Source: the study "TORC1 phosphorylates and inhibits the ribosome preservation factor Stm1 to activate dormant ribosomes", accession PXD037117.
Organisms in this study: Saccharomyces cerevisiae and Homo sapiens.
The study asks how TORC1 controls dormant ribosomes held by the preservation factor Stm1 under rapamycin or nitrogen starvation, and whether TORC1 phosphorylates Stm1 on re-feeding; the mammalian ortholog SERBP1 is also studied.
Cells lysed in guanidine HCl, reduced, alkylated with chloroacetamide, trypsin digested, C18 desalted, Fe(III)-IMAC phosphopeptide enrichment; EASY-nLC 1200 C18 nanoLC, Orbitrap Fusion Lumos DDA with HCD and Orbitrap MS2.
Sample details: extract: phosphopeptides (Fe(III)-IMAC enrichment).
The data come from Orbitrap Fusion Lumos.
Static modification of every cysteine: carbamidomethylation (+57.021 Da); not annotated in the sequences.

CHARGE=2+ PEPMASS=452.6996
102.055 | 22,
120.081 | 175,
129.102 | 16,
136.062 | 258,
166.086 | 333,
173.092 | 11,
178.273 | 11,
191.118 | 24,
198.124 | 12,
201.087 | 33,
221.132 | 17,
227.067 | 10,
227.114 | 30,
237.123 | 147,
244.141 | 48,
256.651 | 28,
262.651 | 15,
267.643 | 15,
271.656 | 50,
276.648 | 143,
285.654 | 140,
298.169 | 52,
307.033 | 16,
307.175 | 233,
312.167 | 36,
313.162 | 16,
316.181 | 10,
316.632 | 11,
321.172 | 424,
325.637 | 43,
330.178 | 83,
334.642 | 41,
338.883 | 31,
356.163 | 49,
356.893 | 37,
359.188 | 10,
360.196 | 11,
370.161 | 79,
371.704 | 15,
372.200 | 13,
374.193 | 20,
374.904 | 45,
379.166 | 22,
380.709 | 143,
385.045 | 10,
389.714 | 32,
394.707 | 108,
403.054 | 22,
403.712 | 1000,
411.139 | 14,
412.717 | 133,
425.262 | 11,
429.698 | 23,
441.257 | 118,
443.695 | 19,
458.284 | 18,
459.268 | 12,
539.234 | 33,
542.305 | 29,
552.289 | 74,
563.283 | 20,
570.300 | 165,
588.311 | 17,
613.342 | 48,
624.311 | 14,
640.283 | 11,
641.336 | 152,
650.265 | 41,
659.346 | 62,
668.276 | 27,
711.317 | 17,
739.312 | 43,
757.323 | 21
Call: SRS[Phospho]KEAF [confident]
Mods: phosphorylation on S3 | Molecular formula: C35H58N11O15P | Monoisotopic mass: 903.3851 Da | Precursor error: -0.6 ppm | Explained intensity: 61% | Neutral mass: 903.385 Da
Explained peaks: Imm-E (102.055) | Imm-F (120.081) | y1 (166.086) | internal-EA-CO (173.092) | internal-EA (201.087) | b4-H3PO4²⁺ (221.132) | b2-NH3 (227.114) | y2 (237.123) | b2 (244.141) | b5-H3PO4²⁺ (285.654) | b3-H3PO4 (313.162) | b6-H3PO4²⁺ (321.172) | b5-H2O²⁺ (325.637) | b5²⁺ (334.642) | y6-H3PO4²⁺ (360.196) | b6²⁺ (370.161) | precursor-H3PO4²⁺ (403.712) | b3 (411.139) | b4-H3PO4 (441.257) | precursor-H2O²⁺ (443.695) | b4 (539.234) | y5-H3PO4 (563.283) | b5-H3PO4 (570.300) | a5 (640.283) | b6-H3PO4 (641.336) | b5-H2O (650.265) | b5 (668.276) | a6 (711.317) | b6 (739.312)